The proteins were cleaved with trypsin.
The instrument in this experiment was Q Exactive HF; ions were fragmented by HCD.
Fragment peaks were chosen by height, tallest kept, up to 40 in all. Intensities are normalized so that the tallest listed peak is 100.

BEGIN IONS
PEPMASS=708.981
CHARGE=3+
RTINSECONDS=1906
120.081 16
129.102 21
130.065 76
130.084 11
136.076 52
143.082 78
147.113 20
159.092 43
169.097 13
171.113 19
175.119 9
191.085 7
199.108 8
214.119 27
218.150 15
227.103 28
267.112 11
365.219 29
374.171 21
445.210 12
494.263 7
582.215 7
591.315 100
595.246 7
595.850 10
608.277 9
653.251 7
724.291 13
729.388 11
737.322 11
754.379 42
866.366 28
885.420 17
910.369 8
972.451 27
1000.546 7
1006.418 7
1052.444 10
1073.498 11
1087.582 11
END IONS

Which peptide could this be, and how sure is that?
AAAAGEHEEWTSMYPEFAK (confidence 99%)

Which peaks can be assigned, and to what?
m/z 120.081: imm(F)
m/z 129.102: y1-H2O+
m/z 130.084: y1-NH3+
m/z 136.076: imm(Y)
m/z 143.082: b2+
m/z 147.113: y1+
m/z 159.092: imm(W)
m/z 199.108: int. PE-CO
m/z 214.119: b3+
m/z 218.150: y2+
m/z 227.103: int. PE
m/z 365.219: y3+
m/z 374.171: int. PEF
m/z 445.210: int. PEFA
m/z 494.263: y4+
m/z 591.315: y5+
m/z 608.277: b7+
m/z 737.322: b8+
m/z 754.379: y6+
m/z 866.366: b9+
m/z 885.420: y7+
m/z 972.451: y8+
m/z 1052.444: b10+
m/z 1073.498: y9+

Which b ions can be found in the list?
b2, b3, b7, b8, b9 and b10.

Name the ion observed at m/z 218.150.
m/z 218.150 is labelled y2+, which refers to the last 2 residues (AK), charge 1+.

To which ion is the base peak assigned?
m/z 591.315 is identified as y5+, representing the last 5 residues (PEFAK), charge 1+.